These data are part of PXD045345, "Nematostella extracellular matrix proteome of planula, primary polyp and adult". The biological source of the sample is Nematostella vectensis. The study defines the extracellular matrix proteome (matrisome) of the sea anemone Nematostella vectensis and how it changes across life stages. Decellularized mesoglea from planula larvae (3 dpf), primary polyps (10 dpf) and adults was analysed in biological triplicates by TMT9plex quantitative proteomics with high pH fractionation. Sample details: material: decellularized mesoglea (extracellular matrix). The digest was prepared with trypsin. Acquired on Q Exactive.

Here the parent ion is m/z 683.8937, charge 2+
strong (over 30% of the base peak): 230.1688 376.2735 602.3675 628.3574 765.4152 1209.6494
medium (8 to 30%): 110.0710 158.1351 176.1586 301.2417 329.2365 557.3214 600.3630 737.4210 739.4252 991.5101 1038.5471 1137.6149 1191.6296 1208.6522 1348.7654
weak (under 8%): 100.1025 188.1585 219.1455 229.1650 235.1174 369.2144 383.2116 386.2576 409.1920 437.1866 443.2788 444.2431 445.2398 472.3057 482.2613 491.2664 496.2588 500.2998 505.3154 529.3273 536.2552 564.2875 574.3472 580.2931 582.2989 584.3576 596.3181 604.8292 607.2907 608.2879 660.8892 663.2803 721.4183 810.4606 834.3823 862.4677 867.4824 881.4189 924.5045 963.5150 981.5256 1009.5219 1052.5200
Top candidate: [+229.1629]-VGGGGAHPEK[+229.1629], 99%
Monoisotopic mass: 1365.7770 Da
Error: -3.1 ppm
Matched intensity: 70%
Taxon: Nematostella vectensis
Measured neutral mass: 1365.773 Da
Order not shown by the fragments: none
Explained peaks: y1+ = 376.2735, y2+ = 505.3154, y3+ = 602.3675, y4+ = 739.4252, y5+ = 810.4606, y6+ = 867.4824, y7+ = 924.5045, y8+ = 981.5256, y8++ = 491.2664, y9+ = 1038.5471, b1+ = 329.2365, b2+ = 386.2576, b3+ = 443.2788, b4+ = 500.2998, b5+ = 557.3214, b6+ = 628.3574, b7+ = 765.4152, b7++ = 383.2116, b8+ = 862.4677, b9+ = 991.5101, b9++ = 496.2588, y3-H2O+ = 584.3576, y4-H2O+ = 721.4183, y8-H2O+ = 963.5150, y8-H2O++ = 482.2613, a1+ = 301.2417, a4+ = 472.3057, a5+ = 529.3273, a6+ = 600.3630, a7+ = 737.4210, int(HP) = 235.1174, imm(H) = 110.0710, cleaved tag = 230.1688